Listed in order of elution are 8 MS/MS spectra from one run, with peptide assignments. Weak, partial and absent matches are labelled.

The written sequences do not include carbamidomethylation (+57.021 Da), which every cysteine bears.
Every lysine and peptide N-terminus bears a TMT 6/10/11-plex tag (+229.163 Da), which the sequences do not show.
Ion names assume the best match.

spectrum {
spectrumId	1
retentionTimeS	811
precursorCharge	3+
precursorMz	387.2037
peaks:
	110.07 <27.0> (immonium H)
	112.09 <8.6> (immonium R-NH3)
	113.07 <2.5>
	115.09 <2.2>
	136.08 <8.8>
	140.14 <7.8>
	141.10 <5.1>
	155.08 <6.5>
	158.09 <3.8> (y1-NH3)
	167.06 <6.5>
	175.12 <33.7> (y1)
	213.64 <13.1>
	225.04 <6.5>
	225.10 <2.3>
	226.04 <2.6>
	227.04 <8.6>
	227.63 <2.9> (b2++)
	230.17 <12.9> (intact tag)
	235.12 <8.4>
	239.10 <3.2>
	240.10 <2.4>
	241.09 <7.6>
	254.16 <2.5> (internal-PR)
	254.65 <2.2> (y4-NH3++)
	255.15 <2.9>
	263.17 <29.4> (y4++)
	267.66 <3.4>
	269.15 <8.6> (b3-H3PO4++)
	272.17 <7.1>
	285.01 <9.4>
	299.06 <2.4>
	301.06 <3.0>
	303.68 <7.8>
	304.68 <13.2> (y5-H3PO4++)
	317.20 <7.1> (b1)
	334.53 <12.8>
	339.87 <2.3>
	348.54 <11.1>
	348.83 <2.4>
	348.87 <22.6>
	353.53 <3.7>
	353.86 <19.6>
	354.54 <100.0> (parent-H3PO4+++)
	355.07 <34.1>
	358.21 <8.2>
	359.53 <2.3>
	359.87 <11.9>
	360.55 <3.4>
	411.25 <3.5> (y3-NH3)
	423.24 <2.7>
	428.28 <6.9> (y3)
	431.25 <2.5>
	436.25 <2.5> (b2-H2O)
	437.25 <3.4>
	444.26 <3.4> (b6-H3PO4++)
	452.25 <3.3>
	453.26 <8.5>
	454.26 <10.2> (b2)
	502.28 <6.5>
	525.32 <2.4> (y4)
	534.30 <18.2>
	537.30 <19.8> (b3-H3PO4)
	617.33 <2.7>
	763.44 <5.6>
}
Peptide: SHT[Phospho]PPRR (near certain)
Modified residues: phosphorylation on T3; Molecular formula: C43[13C]4H80N16[15N]O15P; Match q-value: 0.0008; Taxon: Mus musculus

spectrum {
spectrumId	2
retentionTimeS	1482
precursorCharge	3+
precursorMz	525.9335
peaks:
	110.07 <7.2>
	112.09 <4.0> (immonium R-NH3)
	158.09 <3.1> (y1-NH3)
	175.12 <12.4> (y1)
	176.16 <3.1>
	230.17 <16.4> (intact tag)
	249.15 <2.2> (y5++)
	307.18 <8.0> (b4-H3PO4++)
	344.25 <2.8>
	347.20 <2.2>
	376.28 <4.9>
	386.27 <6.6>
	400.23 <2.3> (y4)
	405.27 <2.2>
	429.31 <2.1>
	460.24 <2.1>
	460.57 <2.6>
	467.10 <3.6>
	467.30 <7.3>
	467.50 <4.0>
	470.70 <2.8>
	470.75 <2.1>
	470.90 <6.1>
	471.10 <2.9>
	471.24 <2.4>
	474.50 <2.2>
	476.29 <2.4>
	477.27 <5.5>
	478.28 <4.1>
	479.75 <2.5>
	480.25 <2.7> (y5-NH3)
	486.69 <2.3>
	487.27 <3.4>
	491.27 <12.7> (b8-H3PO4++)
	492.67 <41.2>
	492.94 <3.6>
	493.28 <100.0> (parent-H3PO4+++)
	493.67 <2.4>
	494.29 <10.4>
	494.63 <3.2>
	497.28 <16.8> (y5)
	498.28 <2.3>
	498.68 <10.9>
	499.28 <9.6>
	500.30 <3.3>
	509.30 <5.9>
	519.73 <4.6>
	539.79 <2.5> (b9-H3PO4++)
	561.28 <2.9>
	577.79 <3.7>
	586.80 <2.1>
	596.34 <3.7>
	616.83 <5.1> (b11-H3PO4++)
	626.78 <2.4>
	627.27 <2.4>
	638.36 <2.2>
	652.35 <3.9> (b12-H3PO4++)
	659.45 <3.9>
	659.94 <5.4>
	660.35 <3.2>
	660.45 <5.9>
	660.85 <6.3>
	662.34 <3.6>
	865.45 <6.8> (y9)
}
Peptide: S[Phospho]ASRPAAEPPGAR (toss-up); alternatively SAS[Phospho]RPAAEPPGAR (toss-up)
Taxon: Mus musculus

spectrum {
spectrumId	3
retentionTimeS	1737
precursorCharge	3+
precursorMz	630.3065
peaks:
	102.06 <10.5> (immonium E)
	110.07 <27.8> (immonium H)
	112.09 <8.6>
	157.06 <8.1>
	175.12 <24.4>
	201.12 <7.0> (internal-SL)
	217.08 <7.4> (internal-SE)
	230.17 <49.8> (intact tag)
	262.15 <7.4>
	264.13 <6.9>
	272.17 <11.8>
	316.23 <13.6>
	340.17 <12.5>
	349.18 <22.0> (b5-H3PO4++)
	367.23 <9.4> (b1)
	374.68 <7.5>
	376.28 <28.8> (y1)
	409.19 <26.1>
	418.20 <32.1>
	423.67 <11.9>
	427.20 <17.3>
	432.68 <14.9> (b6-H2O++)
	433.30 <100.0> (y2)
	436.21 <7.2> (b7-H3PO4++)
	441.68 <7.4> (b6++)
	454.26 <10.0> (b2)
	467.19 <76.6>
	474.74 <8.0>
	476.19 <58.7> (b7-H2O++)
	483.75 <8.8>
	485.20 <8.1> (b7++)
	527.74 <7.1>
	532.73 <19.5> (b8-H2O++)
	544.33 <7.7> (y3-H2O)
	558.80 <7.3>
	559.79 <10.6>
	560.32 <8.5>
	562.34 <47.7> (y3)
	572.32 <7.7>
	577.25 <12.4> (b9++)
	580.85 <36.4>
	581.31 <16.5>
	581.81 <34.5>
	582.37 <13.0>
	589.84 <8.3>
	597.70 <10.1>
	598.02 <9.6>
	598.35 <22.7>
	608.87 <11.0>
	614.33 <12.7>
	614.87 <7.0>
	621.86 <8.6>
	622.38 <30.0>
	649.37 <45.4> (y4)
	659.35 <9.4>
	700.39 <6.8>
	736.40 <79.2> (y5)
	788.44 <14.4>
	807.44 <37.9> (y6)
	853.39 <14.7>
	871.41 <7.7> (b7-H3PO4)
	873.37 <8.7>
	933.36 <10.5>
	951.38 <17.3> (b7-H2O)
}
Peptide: HSS[Phospho]SSSSLASSEGK (toss-up); alternatively HSSS[Phospho]SSSLASSEGK (long shot); alternatively HSSSS[Phospho]SSLASSEGK (long shot)
Taxon: Mus musculus

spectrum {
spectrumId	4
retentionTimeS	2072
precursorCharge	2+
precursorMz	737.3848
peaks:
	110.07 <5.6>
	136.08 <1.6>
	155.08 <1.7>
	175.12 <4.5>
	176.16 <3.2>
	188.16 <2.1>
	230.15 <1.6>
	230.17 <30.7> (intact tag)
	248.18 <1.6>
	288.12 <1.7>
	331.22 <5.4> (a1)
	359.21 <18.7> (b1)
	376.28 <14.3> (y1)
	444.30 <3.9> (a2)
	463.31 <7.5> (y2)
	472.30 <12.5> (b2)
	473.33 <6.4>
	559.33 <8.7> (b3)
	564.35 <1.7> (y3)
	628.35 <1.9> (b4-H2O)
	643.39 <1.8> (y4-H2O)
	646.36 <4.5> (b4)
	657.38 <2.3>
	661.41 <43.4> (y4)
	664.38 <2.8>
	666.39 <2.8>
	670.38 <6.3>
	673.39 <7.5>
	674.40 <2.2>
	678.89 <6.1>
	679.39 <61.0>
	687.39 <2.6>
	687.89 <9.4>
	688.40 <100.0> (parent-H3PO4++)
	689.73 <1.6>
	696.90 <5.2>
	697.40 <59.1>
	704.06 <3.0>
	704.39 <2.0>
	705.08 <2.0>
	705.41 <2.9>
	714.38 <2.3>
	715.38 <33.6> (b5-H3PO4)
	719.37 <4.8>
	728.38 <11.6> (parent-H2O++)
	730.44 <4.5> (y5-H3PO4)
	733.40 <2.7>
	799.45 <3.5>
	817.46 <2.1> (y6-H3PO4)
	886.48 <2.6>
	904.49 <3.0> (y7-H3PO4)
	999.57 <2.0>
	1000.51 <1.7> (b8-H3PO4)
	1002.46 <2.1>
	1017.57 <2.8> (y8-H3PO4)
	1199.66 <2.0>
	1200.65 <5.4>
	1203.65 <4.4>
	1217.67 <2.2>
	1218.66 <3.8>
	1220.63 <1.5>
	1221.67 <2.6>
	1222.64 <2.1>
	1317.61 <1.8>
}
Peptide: EISSS[Phospho]PTSK (near certain)
Modified residues: phosphorylation on S5; Molecular formula: C54[13C]8H107N12[15N]2O24P; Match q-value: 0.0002; Taxon: Mus musculus

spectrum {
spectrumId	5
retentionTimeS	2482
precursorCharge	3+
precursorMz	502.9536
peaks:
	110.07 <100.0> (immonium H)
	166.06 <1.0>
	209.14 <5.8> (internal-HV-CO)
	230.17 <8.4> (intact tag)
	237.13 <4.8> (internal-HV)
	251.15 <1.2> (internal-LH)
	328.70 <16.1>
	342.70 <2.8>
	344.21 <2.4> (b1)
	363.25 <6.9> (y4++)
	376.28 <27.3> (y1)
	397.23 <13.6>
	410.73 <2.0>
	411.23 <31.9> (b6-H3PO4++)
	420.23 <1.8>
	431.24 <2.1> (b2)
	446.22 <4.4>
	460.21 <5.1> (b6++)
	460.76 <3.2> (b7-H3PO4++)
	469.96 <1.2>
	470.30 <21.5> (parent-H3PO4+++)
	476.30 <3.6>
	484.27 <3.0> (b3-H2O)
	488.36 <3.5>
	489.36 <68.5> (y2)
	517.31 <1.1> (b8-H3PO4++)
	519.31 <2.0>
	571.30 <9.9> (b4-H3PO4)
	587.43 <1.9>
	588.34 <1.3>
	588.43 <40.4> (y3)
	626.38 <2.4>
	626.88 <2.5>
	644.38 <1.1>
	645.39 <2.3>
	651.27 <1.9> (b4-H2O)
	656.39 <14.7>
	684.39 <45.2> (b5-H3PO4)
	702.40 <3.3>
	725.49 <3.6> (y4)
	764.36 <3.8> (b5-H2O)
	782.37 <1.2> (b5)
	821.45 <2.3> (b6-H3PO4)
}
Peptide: NSAS[Phospho]LHVLK (toss-up); alternatively NS[Phospho]ASLHVLK (toss-up)
Taxon: Mus musculus

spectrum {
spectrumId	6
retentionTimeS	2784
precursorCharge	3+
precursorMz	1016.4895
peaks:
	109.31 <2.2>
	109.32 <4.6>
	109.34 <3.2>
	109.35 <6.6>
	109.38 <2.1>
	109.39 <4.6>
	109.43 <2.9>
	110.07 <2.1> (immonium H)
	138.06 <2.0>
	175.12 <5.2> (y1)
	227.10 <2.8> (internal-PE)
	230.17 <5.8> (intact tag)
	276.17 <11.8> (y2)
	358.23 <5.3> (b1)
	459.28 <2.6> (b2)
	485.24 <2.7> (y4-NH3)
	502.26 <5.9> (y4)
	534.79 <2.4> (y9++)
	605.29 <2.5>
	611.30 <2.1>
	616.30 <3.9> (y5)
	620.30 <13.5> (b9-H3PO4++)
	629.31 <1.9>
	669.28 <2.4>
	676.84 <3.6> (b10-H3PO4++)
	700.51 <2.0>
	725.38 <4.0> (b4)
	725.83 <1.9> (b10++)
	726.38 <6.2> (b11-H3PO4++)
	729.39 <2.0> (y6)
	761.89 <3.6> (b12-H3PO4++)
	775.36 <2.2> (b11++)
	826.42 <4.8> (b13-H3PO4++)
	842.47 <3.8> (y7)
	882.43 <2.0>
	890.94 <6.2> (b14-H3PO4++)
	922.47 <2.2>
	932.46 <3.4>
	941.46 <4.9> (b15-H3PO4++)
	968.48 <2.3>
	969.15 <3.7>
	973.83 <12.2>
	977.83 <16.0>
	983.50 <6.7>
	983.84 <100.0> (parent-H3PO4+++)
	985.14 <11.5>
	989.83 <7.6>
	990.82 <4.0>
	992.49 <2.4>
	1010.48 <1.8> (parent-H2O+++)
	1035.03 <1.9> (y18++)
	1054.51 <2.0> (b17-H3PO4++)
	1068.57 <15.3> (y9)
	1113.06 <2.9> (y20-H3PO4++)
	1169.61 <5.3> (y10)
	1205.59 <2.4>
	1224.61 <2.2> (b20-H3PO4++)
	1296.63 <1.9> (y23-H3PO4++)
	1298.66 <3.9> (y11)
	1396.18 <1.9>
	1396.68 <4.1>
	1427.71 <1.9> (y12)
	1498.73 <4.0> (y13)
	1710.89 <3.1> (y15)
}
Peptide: QTHESS[Phospho]RSDLVAEETPELLNPETR (toss-up); alternatively QTHES[Phospho]SRSDLVAEETPELLNPETR (long shot); alternatively QTHESSRS[Phospho]DLVAEETPELLNPETR (long shot)
Taxon: Mus musculus

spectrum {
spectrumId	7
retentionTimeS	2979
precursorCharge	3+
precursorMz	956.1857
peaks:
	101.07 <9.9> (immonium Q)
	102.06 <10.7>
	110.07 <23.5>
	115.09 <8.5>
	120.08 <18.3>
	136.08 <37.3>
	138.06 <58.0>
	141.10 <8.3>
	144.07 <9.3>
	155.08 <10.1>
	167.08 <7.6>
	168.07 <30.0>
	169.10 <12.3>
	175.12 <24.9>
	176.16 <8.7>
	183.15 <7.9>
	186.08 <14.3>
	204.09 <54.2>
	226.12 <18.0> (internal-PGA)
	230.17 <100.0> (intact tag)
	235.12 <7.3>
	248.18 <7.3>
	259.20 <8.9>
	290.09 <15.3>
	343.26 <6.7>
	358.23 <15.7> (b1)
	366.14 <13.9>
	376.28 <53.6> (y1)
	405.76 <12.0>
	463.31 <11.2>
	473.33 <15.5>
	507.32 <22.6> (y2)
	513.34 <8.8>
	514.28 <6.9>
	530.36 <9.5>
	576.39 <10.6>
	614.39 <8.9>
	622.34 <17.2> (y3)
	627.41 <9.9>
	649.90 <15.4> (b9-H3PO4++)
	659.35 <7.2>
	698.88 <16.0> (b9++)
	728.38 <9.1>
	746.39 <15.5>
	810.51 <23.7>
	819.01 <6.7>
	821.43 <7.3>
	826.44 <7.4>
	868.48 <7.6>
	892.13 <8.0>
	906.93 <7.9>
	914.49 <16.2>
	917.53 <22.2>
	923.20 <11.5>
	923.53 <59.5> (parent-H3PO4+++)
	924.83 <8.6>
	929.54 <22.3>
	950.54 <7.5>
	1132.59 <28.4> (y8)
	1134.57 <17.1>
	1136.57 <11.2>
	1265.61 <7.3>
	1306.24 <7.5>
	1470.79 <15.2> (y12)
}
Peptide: QSS[Phospho]TALAAKPGALPANLDDMK (toss-up); alternatively QS[Phospho]STALAAKPGALPANLDDMK (long shot); alternatively QSST[Phospho]ALAAKPGALPANLDDMK (long shot)
Taxon: Mus musculus

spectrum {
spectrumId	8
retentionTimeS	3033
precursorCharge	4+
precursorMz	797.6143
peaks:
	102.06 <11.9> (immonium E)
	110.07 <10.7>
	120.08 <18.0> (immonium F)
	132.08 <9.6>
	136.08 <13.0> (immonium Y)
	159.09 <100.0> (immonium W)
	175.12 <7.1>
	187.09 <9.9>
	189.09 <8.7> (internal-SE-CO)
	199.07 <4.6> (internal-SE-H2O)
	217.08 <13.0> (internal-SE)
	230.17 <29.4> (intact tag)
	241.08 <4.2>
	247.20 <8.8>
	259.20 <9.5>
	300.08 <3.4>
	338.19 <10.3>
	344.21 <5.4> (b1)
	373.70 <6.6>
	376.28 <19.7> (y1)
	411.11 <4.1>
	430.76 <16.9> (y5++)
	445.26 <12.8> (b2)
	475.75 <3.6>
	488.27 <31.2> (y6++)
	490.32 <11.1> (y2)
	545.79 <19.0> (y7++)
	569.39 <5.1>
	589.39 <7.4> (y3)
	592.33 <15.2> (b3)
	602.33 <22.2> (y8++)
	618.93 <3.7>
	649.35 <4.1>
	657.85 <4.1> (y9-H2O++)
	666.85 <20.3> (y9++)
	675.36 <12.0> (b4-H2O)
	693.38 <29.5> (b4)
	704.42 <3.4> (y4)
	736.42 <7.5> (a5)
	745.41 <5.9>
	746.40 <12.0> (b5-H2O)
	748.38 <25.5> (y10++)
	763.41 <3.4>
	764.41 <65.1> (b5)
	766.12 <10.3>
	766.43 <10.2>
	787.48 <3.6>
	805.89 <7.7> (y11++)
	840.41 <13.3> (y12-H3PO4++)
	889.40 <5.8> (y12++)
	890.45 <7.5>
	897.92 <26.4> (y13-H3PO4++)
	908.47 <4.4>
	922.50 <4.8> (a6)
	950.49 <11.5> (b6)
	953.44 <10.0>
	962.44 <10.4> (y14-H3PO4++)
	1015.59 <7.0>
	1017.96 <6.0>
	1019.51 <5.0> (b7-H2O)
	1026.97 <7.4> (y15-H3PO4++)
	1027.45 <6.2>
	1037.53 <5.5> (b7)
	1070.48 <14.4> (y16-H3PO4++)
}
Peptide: NTFTAWSEEDS[Phospho]DYEIDDRDVNK (very likely)
Modified residues: phosphorylation on S11; Molecular formula: C128[13C]8H202N31[15N]2O53P; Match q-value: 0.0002; Taxon: Mus musculus

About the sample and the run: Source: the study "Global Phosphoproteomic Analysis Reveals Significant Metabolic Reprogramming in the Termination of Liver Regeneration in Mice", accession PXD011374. Sample: Mus musculus. Sample details: material: liver; extract: phosphopeptides (IMAC enrichment). Enzymatic digestion was performed using trypsin. Precursors were fragmented using HCD; instrument: Q Exactive Plus.